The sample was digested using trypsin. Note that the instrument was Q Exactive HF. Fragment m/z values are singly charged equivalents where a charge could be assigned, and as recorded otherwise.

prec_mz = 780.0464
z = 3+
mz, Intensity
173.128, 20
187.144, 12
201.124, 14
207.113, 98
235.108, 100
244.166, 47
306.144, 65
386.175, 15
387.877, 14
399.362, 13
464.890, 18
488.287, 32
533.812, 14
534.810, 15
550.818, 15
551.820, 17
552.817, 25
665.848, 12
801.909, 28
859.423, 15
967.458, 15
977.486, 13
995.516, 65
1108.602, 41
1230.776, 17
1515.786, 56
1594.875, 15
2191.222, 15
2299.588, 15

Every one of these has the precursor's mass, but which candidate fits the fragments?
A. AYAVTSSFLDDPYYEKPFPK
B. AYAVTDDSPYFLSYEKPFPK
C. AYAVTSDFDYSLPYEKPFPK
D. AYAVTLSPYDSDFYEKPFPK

B
Matched b and y ions per candidate: 5 for A, 10 for B, 5 for C and 5 for D.

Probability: 0.99
Peak identities: 244.166 y2, 488.287 y4, 995.516 y8, 1108.602 y9, 1515.786 y12, 801.909 y13^2+, 859.423 y14^2+, 967.458 y16^2+, 235.108 b2, 306.144 b3, 207.113 a2, 173.128 int. VT-28, 201.124 int. VT